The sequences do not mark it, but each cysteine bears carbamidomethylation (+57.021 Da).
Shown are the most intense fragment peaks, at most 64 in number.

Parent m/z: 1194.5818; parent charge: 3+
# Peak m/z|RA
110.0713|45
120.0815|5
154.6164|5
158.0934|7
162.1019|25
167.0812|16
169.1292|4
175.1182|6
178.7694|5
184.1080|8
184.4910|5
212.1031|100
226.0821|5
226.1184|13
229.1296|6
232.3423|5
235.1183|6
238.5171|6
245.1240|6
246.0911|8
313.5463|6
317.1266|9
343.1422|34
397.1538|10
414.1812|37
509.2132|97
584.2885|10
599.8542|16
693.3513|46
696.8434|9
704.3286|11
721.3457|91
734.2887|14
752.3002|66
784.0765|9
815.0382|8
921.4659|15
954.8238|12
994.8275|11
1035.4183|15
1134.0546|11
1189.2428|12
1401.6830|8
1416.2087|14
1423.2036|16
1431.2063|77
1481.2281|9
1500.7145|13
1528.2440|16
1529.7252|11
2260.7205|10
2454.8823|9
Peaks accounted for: y1 +R at 175.1182, y4 +CSS at 509.2132, y6 +QD at 752.3002, y9 +PAD at 1035.4183, y21++ at 1134.0546, y26++ at 1431.2063, y28++ +GH at 1528.2440, b2 +PN at 212.1031, b3 +M at 343.1422, b4 +A at 414.1812, b6 +LG at 584.2885, b7 +H at 721.3457, y1-NH3 at 158.0934, y2-NH3 at 245.1240, y6-H2O at 734.2887, b4-NH3 at 397.1538, a2 at 184.1080, a7 at 693.3513, int. PQ at 226.1184, int. HP at 235.1183, int. NM at 246.0911, int. NMA at 317.1266, immonium H at 110.0713
ID: PNMALGHPQLQQVTSPSRPSHAVIPADQDCSSR
Match confidence: strong, 90%
Modifications: only the fixed ones
Elemental formula: C149H241N49O50S2
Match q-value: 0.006
Precursor neutral mass: 3580.724 Da
Order taken from the database: P1-N2, P8-Q12, V13-I24, P25-D27, Q28-D29, C30-S32

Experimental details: The sample under study is from Homo sapiens. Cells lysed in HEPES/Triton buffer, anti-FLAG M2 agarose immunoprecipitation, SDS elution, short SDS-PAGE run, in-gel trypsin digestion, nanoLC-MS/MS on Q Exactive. Conditions of this sample: strain: HEK293T; material: cells; genotype: control shRNA; treatment: RAD52-FLAG bait; extract: anti-FLAG immunoprecipitation. The digesting enzyme was trypsin. The instrument in this experiment was Q Exactive; ions were fragmented by HCD.